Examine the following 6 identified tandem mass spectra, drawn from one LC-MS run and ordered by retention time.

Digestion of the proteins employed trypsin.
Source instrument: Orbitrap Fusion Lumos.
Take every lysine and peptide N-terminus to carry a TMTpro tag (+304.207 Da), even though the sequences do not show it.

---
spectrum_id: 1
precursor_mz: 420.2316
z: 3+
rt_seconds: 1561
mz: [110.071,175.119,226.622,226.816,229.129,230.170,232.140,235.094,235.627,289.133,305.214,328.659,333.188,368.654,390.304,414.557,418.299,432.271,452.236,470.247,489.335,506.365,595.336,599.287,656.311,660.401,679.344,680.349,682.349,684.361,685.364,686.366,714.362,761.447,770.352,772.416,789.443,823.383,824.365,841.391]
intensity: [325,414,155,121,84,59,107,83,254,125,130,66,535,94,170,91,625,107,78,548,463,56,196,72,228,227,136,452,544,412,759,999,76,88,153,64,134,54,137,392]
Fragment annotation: 110.071 immonium H, 175.119 y1, 226.622 y4-18^2, 232.140 y2, 235.627 y4^2, 305.214 tag ion, 328.659 y6^2, 333.188 y3, 390.304 a1, 414.557 p-17^3, 418.299 b1, 452.236 y4-18, 470.247 y4, 489.335 b2, 599.287 y5, 656.311 y6, 660.401 b4, 761.447 a5, 770.352 y7, 772.416 b5-17, 789.443 b5, 823.383 y8-18, 824.365 y8-17, 841.391 y8
Top hit: IANGEHTGR
Confidence: firm
PTMs: only the fixed ones | Matched intensity: 56%

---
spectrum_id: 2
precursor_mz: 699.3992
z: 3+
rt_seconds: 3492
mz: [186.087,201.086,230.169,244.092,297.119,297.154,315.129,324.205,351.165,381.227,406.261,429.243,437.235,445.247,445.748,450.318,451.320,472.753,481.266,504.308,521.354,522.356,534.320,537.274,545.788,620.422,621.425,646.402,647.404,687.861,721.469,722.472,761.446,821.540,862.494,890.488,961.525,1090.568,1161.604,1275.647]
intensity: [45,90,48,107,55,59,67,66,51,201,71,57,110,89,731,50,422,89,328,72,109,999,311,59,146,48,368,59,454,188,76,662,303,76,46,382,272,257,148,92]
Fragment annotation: 186.087 internal-AN, 201.086 internal-EA, 244.092 internal-NE, 297.119 internal-NEA-18, 315.129 internal-NEA, 406.261 b1, 451.320 y1, 522.356 y2, 534.320 b2, 621.425 y3, 647.404 b3, 722.472 y4, 761.446 b4, 821.540 y5, 862.494 a5, 890.488 b5, 961.525 b6, 1090.568 b7, 1161.604 b8, 1275.647 b9
Top hit: TQLNEAEANVTVAK
Confidence: firm
PTMs: only the fixed ones | Matched intensity: 66%

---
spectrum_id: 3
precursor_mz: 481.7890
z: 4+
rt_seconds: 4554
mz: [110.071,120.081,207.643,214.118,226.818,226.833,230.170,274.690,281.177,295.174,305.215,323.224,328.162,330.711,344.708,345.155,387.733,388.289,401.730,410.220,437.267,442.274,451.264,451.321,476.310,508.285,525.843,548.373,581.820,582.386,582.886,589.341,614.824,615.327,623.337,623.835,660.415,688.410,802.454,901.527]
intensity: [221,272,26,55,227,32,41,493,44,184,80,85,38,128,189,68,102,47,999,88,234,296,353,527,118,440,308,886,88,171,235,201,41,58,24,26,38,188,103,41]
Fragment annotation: 110.071 immonium H, 120.081 immonium F, 214.118 internal-VN, 274.690 y2^2, 295.174 b2^2, 305.215 tag ion, 328.162 internal-NVN, 344.708 b3^2, 401.730 b4^2, 442.274 b1, 451.264 b5^2, 451.321 y1, 508.285 b6^2, 548.373 y2, 581.820 b7^2, 589.341 b2, 623.337 b8-18^2, 623.835 b8-17^2, 660.415 a3, 688.410 b3, 802.454 b4, 901.527 b5
Top hit: HFVNVNFTLPK
Confidence: firm
PTMs: only the fixed ones | Matched intensity: 74%

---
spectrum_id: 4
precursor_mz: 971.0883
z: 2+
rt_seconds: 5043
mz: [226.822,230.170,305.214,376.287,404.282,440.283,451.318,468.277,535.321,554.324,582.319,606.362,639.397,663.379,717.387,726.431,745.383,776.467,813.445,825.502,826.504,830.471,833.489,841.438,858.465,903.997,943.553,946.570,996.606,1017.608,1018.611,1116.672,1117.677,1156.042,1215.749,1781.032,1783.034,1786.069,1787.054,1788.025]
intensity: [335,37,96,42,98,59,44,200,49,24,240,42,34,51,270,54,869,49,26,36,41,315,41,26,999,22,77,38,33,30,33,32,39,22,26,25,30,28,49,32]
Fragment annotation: 305.214 tag ion, 376.287 a1, 404.282 b1, 451.318 y1, 535.321 b2, 606.362 b3, 639.397 y3, 663.379 b4, 726.431 y4, 776.467 b5, 825.502 y5, 833.489 b6, 946.570 b7, 1017.608 b8, 1018.611 b8 isotope, 1116.672 b9, 1117.677 b9 isotope, 1215.749 b10
Top hit: VMAGLGIAVVSTSK
Confidence: good
PTMs: only the fixed ones | Matched intensity: 18%

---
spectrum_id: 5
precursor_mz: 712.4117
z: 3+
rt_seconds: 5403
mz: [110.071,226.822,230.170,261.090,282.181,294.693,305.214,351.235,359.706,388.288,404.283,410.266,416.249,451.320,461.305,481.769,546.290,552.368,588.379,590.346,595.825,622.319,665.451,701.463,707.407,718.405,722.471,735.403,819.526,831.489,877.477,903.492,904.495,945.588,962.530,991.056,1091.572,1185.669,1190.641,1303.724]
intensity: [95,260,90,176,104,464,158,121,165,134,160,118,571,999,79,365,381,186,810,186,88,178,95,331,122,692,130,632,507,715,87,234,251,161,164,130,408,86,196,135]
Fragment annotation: 110.071 immonium H, 261.090 internal-ME, 294.693 y2^2, 305.214 tag ion, 351.235 y3^2, 404.283 b1, 451.320 y1, 461.305 b2, 588.379 y2, 590.346 b3, 701.463 y3, 718.405 b4, 831.489 b5, 945.588 y5, 962.530 b6, 1091.572 b7, 1190.641 b8, 1303.724 b9
Top hit: VGEQLMEVLMLHK
Confidence: firm
PTMs: only the fixed ones | Matched intensity: 55%
Probably co-isolated: EMGIPAIVSIPGLTK (3+), giving 552.368 y2, 622.319 b3, 665.451 y3, 722.471 y4, 735.403 b4, 819.526 y5, 903.492 b6

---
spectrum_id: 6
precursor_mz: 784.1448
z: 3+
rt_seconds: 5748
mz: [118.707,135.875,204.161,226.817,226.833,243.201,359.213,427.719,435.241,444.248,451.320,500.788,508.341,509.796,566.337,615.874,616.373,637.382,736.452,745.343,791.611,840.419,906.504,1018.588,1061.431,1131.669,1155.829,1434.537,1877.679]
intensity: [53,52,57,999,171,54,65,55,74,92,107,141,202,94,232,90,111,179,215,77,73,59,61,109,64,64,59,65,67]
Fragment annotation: 451.320 y1, 508.341 y2, 637.382 y3, 736.452 y4, 1018.588 b7, 1131.669 b8
Top hit: NQLGSTIIVLATVVEGK
Confidence: good
PTMs: only the fixed ones | Matched intensity: 23%